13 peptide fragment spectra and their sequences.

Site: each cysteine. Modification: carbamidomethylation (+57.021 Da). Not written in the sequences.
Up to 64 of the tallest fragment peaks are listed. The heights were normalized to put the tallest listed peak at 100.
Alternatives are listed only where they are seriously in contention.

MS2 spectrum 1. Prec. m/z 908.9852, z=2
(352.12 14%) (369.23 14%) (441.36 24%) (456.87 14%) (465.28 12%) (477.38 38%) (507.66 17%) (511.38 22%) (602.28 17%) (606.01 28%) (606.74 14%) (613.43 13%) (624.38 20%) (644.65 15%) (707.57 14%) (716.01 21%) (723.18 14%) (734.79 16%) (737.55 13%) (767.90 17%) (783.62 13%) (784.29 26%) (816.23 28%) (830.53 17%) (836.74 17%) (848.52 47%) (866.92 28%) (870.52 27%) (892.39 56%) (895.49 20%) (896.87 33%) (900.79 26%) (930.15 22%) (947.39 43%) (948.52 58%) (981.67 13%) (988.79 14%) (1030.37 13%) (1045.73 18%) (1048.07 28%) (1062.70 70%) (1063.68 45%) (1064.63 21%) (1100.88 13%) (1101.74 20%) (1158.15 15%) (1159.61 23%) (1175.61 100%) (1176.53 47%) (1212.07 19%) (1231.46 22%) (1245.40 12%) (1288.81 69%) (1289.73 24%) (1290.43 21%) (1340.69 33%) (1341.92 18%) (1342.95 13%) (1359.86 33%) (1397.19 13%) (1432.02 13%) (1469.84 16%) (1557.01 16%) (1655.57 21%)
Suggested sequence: SVSIAALLDVNKEESNK [near certain]
Explained intensity: 46%
Fragment matches: 369.23 [b4-H2O] | 477.38 [y4] | 511.38 [b6-H2O] | 624.38 [b7-H2O] | 716.01 [y13 2+] | 737.55 [b8-H2O] | 816.23 [y15 2+] | 830.53 [y7-H2O] | 848.52 [y7] | 870.52 [b9] | 947.39 [y8] | 1062.70 [y9] | 1063.68 [y9 isotope] | 1175.61 [y10] | 1176.53 [y10 isotope] | 1288.81 [y11] | 1289.73 [y11 isotope] | 1340.69 [b13] | 1359.86 [y12] | 1469.84 [b14] | 1557.01 [b15]

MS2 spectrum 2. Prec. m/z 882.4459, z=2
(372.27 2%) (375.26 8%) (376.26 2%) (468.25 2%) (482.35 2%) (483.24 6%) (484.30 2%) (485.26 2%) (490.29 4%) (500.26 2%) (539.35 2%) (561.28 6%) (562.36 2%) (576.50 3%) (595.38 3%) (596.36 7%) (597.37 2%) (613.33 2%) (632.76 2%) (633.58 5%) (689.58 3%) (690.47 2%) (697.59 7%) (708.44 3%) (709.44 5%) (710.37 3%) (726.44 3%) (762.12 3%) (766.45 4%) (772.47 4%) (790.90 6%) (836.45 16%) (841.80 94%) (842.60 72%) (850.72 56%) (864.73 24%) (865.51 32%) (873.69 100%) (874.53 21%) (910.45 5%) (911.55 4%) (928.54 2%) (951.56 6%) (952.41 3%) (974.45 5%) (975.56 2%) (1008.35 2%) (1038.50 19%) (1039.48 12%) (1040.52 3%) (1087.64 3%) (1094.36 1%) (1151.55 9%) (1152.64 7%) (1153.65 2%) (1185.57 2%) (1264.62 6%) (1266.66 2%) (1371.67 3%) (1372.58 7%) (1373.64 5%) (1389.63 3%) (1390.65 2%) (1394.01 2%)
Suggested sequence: QLEELLSDM[Oxidation]KADVTR [near certain]
Explained intensity: 41%
Fragment matches: 375.26 [y3] | 376.26 [y3 isotope] | 483.24 [b4-NH3] | 484.30 [b4-NH3 isotope] | 490.29 [y4] | 500.26 [b4] | 561.28 [y5] | 562.36 [y5 isotope] | 576.50 [y10 2+] | 595.38 [b5-H2O] | 596.36 [b5-NH3] | 597.37 [b5-NH3 isotope] | 613.33 [b5] | 708.44 [b6-H2O] | 709.44 [b6-NH3] | 726.44 [b6] | 836.45 [y7] | 873.69 [precursor-H2O 2+] | 910.45 [b8-H2O] | 928.54 [b8] | 951.56 [y8] | 952.41 [y8 isotope] | 1038.50 [y9] | 1039.48 [y9 isotope] | 1151.55 [y10] | 1152.64 [y10 isotope] | 1185.57 [b10-H2O] | 1264.62 [y11] | 1371.67 [b12-H2O] | 1372.58 [b12-NH3] | 1373.64 [b12-NH3 isotope] | 1389.63 [b12] | 1390.65 [b12 isotope]

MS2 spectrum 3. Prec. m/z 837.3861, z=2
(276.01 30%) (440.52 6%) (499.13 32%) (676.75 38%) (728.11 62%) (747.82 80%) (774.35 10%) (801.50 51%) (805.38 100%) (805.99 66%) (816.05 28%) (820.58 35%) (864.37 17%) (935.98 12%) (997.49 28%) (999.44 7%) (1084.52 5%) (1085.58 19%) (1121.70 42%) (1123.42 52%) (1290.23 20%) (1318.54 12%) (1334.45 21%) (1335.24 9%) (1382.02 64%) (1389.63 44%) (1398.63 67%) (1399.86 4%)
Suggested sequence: M[Oxidation]KAENSHNAGQVDTR [very likely]
Explained intensity: 18%
Fragment matches: 276.01 [b2 or y2] | 499.13 [y9 2+] | 997.49 [y9] | 999.44 [b9] | 1084.52 [y10] | 1398.63 [y13]

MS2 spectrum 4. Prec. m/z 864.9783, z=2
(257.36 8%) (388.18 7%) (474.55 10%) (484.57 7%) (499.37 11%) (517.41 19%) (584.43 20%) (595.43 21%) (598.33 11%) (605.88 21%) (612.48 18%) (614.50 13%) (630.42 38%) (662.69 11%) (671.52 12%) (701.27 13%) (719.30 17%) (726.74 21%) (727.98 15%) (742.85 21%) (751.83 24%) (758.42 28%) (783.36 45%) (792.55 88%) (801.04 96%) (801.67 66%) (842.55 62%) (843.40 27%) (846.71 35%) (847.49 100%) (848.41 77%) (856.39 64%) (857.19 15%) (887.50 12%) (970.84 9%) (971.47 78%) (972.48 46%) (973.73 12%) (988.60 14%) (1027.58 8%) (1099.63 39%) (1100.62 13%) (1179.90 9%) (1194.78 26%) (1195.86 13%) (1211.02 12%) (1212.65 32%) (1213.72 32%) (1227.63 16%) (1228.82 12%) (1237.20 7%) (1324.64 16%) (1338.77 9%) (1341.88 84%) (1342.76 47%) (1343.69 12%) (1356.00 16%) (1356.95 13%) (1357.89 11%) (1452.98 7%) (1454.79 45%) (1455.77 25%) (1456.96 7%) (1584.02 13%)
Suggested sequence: NITVREEEKLELQK [near certain]
Explained intensity: 35%
Fragment matches: 388.18 [y3] | 499.37 [y4-H2O] | 517.41 [y4] | 584.43 [b5] | 612.48 [y5-H2O] | 630.42 [y5] | 671.52 [b11 2+] | 758.42 [y6] | 842.55 [b7] | 843.40 [b7 isotope] | 856.39 [precursor-H2O 2+] | 887.50 [y7] | 971.47 [b8] | 972.48 [b8 isotope] | 1099.63 [b9] | 1100.62 [b9 isotope] | 1212.65 [b10] | 1324.64 [b11-NH3] | 1454.79 [b12] | 1455.77 [b12 isotope]

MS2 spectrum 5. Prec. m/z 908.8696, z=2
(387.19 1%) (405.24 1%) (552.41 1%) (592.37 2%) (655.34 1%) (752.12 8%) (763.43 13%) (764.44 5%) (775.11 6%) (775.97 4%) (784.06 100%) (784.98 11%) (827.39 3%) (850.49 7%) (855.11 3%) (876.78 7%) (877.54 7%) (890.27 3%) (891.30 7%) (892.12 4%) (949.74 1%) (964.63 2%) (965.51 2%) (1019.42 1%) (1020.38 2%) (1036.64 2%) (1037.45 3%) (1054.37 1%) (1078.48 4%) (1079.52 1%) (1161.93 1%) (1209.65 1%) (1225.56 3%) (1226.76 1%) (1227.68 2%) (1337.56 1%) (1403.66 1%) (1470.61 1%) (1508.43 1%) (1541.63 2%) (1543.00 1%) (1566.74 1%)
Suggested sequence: YSPDEM[Oxidation]NNSPNFEEK [near certain]
Explained intensity: 64%
Fragment matches: 405.24 [y3] | 763.43 [y6] | 764.44 [y6 isotope] | 775.11 [y13-H2O 2+] | 784.06 [y13 2+] | 827.39 [y14 2+] | 850.49 [y7] | 1037.45 [b9-NH3] | 1078.48 [y9] | 1079.52 [y9 isotope] | 1225.56 [y10] | 1226.76 [y10 isotope] | 1541.63 [b13]

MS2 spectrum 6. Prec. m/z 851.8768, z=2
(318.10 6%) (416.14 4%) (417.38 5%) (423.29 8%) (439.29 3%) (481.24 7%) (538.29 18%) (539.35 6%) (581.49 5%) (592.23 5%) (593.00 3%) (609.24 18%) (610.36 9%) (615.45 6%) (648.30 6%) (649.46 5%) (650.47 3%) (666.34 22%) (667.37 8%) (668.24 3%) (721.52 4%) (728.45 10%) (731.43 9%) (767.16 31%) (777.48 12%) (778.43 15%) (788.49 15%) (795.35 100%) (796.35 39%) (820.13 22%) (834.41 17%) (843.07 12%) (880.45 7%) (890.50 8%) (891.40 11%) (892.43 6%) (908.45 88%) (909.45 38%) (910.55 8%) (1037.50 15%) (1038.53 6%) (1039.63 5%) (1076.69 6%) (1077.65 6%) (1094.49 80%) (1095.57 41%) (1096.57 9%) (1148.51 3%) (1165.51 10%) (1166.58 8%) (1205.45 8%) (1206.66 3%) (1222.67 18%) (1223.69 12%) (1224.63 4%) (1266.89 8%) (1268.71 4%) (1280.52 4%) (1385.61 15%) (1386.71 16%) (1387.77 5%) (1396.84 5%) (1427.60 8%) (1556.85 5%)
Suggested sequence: GLM[Oxidation]YQWIEQDM[Oxidation]EK [near certain]
Explained intensity: 76%
Fragment matches: 318.10 [b3] | 423.29 [y3] | 481.24 [b4] | 538.29 [y4] | 539.35 [y4 isotope] | 592.23 [b5-NH3] | 609.24 [b5] | 610.36 [b5 isotope] | 648.30 [y5-H2O] | 666.34 [y5] | 667.37 [y5 isotope] | 767.16 [y11 2+] | 778.43 [b6-NH3] | 795.35 [y6] | 796.35 [y6 isotope] | 843.07 [precursor-H2O 2+] | 880.45 [a7] | 891.40 [b7-NH3 or y7-NH3] | 908.45 [y7] | 909.45 [y7 isotope] | 1037.50 [b8] | 1038.53 [b8 isotope] | 1094.49 [y8] | 1095.57 [y8 isotope] | 1148.51 [b9-NH3] | 1165.51 [b9] | 1166.58 [b9 isotope] | 1205.45 [y9-NH3] | 1222.67 [y9] | 1223.69 [y9 isotope] | 1280.52 [b10] | 1385.61 [y10] | 1427.60 [b11] | 1556.85 [b12]

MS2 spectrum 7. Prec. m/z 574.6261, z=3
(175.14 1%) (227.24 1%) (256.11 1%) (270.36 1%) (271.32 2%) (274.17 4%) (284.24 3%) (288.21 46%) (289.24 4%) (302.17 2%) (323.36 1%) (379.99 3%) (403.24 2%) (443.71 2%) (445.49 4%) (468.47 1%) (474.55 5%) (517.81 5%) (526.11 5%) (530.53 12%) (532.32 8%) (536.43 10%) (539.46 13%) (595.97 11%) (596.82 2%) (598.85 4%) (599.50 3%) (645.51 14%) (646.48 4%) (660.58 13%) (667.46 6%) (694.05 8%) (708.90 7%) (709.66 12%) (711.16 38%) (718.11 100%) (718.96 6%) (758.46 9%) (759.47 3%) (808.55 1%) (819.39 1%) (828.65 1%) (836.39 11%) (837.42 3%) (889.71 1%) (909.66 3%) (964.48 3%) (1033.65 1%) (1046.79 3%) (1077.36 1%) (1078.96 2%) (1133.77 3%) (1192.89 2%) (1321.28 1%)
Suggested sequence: DWSHYFKIIEDLR [near certain]
Explained intensity: 82%
Fragment matches: 175.14 [y1] | 274.17 [a2] | 284.24 [b2-H2O] | 288.21 [y2] | 302.17 [b2] | 379.99 [y6 2+] | 403.24 [y3] | 445.49 [y10 3+] | 526.11 [b4] | 530.53 [b8-H2O 2+ or y12-H2O 3+] | 532.32 [y4] | 536.43 [y12 3+] | 539.46 [b8 2+] | 595.97 [b9 2+] | 598.85 [y9 2+] | 645.51 [y5] | 646.48 [y5 isotope] | 660.58 [b10 2+] | 667.46 [y10 2+] | 708.90 [b11-H2O 2+] | 711.16 [y11 2+] | 718.11 [b11 2+] | 758.46 [y6] | 759.47 [y6 isotope] | 836.39 [b6] | 837.42 [b6 isotope] | 964.48 [b7] | 1033.65 [y8]

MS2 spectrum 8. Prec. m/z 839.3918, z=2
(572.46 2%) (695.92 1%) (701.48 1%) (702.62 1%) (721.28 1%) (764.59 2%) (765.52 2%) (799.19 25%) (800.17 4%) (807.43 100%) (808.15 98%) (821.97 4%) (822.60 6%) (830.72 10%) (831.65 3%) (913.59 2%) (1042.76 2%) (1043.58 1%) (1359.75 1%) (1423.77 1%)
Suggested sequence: VRNHYNEEM[Oxidation]SNLR [very likely]
Explained intensity: 6%
Fragment matches: 830.72 [precursor-H2O 2+] | 913.59 [b7] | 1042.76 [b8] | 1043.58 [b8 isotope]

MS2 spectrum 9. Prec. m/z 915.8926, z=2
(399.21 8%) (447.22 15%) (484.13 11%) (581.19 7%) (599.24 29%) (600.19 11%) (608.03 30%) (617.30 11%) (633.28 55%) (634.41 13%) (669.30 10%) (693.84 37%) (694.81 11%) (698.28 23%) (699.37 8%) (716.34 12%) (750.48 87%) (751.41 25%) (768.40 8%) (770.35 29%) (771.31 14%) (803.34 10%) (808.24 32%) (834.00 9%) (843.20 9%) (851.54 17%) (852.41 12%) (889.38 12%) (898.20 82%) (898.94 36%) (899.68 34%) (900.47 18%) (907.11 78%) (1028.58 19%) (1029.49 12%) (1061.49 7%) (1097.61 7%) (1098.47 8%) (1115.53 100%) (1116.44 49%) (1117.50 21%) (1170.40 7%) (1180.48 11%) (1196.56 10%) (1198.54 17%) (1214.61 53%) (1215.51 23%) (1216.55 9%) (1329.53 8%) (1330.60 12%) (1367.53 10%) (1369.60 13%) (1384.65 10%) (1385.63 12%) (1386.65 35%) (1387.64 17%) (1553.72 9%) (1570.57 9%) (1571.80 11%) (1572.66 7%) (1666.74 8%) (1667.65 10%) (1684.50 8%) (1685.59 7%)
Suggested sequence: ESDLGDVSEEHGEWNK [near certain]
Explained intensity: 75%
Fragment matches: 447.22 [y3] | 484.13 [b5-H2O] | 599.24 [b6-H2O] | 600.19 [b6-H2O isotope] | 608.03 [y10 2+] | 617.30 [b6] | 633.28 [y5] | 634.41 [y5 isotope] | 693.84 [y12 2+] | 698.28 [b7-H2O] | 699.37 [b7-H2O isotope] | 716.34 [b7] | 750.48 [y13 2+] | 770.35 [y6] | 771.31 [y6 isotope] | 803.34 [b8] | 808.24 [y14 2+] | 851.54 [y15 2+] | 899.68 [y7] | 907.11 [precursor-H2O 2+] | 1028.58 [y8] | 1029.49 [y8 isotope] | 1061.49 [b10] | 1097.61 [y9-H2O] | 1098.47 [y9-NH3] | 1115.53 [y9] | 1116.44 [y9 isotope] | 1170.40 [a11] | 1180.48 [b11-H2O] | 1196.56 [y10-H2O] | 1198.54 [b11] | 1214.61 [y10] | 1215.51 [y10 isotope] | 1329.53 [y11] | 1369.60 [y12-NH3] | 1384.65 [b13] | 1386.65 [y12] | 1387.64 [y12 isotope] | 1570.57 [b14] | 1666.74 [b15-H2O] | 1667.65 [b15-NH3] | 1684.50 [b15] | 1685.59 [b15 isotope]

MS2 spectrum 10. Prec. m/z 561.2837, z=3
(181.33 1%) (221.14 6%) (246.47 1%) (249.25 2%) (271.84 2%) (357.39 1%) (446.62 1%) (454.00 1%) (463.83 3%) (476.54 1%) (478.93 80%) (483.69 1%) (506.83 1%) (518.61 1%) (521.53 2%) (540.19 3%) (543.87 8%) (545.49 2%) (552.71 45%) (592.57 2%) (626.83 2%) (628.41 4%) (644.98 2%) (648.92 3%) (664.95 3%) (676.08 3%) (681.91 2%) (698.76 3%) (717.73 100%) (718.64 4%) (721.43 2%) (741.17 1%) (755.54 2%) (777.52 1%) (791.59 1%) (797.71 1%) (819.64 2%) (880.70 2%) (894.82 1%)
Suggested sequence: TFPPVHPLDVM[Oxidation]ADAR [very likely]
Explained intensity: 77%
Fragment matches: 221.14 [a2] | 249.25 [b2] | 478.93 [y13 3+] | 552.71 [b10 2+] | 717.73 [y13 2+]

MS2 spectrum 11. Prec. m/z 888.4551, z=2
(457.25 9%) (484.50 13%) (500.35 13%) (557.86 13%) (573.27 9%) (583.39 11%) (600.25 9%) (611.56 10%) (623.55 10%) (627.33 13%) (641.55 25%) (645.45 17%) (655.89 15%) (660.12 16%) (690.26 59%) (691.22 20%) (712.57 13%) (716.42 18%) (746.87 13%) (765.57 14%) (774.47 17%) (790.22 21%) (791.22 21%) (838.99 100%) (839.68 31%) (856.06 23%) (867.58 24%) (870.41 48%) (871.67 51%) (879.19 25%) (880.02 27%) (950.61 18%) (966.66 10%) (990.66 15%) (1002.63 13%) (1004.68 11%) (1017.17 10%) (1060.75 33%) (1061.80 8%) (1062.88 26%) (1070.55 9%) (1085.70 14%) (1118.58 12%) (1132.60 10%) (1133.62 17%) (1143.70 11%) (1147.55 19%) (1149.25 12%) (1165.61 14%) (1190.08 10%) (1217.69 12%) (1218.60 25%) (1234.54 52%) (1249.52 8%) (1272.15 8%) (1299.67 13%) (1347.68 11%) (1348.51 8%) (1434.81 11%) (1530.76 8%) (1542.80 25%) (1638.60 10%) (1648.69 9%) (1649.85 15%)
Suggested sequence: KVDAQSSAGEEDVLLSK [very likely]
Explained intensity: 16%
Fragment matches: 716.42 [b7] | 1060.75 [y10] | 1061.80 [y10 isotope] | 1147.55 [y11] | 1217.69 [b12 or y12-NH3] | 1234.54 [y12] | 1299.67 [b13-NH3] | 1530.76 [y15-H2O] | 1542.80 [b15]

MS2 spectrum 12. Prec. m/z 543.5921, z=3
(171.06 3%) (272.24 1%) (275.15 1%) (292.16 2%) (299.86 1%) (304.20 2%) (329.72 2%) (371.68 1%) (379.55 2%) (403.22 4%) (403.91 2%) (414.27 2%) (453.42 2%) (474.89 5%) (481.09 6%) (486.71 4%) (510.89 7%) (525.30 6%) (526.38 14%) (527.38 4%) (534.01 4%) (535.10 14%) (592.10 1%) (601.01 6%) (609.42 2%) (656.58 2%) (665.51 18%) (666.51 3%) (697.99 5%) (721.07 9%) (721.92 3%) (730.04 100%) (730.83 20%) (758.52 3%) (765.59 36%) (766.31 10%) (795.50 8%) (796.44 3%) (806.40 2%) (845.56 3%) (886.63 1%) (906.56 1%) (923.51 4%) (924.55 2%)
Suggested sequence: VAEEM[Oxidation]TFFPKEER [near certain]
Explained intensity: 58%
Fragment matches: 171.06 [b2] | 304.20 [y2] | 403.22 [y6 2+] | 535.10 [b9 2+] | 601.01 [y9 2+] | 665.51 [y10 2+] | 721.07 [y11-H2O 2+] | 730.04 [y11 2+] | 765.59 [y12 2+]

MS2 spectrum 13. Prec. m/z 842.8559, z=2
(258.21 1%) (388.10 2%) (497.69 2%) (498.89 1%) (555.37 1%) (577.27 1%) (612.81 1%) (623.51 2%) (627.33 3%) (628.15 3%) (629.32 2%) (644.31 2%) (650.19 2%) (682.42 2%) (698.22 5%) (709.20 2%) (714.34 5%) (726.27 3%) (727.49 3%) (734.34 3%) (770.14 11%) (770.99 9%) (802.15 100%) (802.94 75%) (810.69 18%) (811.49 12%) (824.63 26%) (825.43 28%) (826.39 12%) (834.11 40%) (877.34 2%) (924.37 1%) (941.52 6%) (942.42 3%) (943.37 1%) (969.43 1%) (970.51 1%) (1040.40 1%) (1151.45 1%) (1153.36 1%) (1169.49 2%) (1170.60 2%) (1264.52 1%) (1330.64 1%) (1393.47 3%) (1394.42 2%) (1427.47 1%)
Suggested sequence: QEEEEVDKM[Oxidation]M[Oxidation]EQK [near certain]
Explained intensity: 21%
Fragment matches: 627.33 [b5-H2O] | 628.15 [b5-NH3] | 698.22 [y5] | 714.34 [y11 2+] | 726.27 [b6-H2O] | 727.49 [b6-NH3] | 770.14 [b12 2+ or y12-H2O 2+] | 834.11 [precursor-H2O 2+] | 941.52 [y7] | 942.42 [y7 isotope] | 1393.47 [b11-NH3] | 1394.42 [b11-NH3 isotope]

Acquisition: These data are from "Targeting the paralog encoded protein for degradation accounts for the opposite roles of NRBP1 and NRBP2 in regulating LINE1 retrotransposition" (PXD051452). Sample from Homo sapiens. Cleavage enzyme: trypsin. MS2 resolution: low (0.5 m/z tolerance).